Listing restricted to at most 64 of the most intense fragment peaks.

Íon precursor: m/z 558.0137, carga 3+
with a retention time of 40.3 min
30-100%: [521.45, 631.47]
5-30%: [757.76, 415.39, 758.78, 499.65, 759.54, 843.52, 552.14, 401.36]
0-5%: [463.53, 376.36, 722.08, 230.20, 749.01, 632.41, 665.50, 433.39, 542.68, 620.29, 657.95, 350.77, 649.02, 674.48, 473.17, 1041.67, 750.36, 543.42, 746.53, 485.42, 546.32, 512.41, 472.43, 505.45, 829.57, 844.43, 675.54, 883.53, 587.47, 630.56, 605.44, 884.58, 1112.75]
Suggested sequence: (tmt)-LK(tmt)EPDAPSK(tmt), high
Chemical formula: C67[13C]12H133N14[15N]3O21 | Monoisotopic mass: 1671.0176 Da | Precursor error: +1.0 ppm | Intensity explained: 63% | Cleavages seen: 5 of 8 | Taxon: Homo sapiens | Residues whose order the peaks leave open: K2-E3, P4-D5, A6-P7
Identified fragments:
376.36  y1+
415.39  b3++
463.53  y2+
521.45  b5++
552.14  precursor-H2O+++
631.47  y4+
632.41  y4+ isotope
665.50  y8++
843.52  y6+
844.43  y6+ isotope

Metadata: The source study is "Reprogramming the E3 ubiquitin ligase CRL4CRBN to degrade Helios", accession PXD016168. Source species: Homo sapiens. Conditions of this sample: run type: fraction series; strain: Jurkat; material: cells; health: T-cell acute lymphoblastic leukemia cell line; time: 4 hours; tmt channels: vehicle (DMSO) x3, ALV1 1 µM, ALV2 1 µM; fraction: 15. Proteolysis: trypsin. Spectra from Orbitrap Fusion Lumos, fragmentation method CID. The fragment scans are low resolution (about ±0.5 m/z).